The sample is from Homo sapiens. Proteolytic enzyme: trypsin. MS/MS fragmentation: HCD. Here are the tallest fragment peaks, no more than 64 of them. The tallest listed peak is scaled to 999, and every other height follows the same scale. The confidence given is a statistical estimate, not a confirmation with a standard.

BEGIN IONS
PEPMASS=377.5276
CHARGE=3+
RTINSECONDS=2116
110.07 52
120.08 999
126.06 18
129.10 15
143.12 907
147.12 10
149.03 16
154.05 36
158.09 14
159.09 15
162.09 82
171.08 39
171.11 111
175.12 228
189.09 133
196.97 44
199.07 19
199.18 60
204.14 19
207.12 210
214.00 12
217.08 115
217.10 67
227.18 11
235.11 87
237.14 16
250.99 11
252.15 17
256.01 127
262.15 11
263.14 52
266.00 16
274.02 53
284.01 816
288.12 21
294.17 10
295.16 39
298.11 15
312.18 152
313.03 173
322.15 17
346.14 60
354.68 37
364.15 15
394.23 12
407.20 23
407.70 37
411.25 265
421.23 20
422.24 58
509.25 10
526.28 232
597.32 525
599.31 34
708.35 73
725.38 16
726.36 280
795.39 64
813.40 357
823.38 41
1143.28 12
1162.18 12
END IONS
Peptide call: GIFSQ[Deamidated]ADVHR
Confidence in the match: very strong, 99%
Could also be: nothing close
PTMs: deamidation on Q5; Calculated monoisotopic mass: 1129.5516 Da; Matched intensity: 72%; Backbone bonds with an ion: 8 of 9; Protein: Proto-oncogene c-Rel (REL, Q04864); Neutral mass: 1129.561 Da
Interpreted peaks:
imm(H) 110.07
imm(F) 120.08
a_2 143.12
y_1-NH3 158.09
b_2 171.11
y_1 175.12
SQ[Deamidated]-CO internal 189.09
SQ[Deamidated]-H2O internal 199.07
FS-CO internal 207.12
SQ[Deamidated] internal 217.08
FS internal 235.11
VH internal 237.14
SQ[Deamidated]A internal 288.12
y_2-H2O 294.17
y_2-NH3 295.16
y_2 312.18
FSQ[Deamidated]-H2O internal 346.14
y_6-H2O²⁺ 354.68
FSQ[Deamidated] internal 364.15
y_3-NH3 394.23
y_7²⁺ 407.20
y_3 411.25
y_4-NH3 509.25
y_4 526.28
y_5 597.32
y_6-H2O 708.35
y_6 726.36
y_7-H2O 795.39
y_7 813.40